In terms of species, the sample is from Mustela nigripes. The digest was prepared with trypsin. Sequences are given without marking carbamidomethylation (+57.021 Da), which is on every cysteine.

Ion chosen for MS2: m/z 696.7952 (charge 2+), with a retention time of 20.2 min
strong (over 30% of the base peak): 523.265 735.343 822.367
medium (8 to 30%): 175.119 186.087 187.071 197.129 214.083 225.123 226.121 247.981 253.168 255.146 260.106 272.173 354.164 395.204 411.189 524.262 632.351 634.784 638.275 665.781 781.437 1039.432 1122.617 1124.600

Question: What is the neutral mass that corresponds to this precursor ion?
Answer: 1391.576 Da, calculated as (m/z − 1.00728) × 2.

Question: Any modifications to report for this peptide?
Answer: Yes, record cyclisation to pyroglutamate on the N-terminus.

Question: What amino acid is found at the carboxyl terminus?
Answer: Arginine, symbol R.

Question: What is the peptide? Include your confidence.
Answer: [Gln->pyro-Glu]-QLEGCSPDGAGYR (near certain, 99%)

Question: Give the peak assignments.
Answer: 175.119 y1, 186.087 internal GAG, 187.071 internal EG, 197.129 a2, 225.123 b2, 354.164 b3, 395.204 y3, 411.189 b4, 523.265 y5, 735.343 y7, 822.367 y8, 1039.432 y10

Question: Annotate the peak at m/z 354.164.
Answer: The ion observed at m/z 354.164 is b3. It represents the first 3 residues (QLE), charge 1+.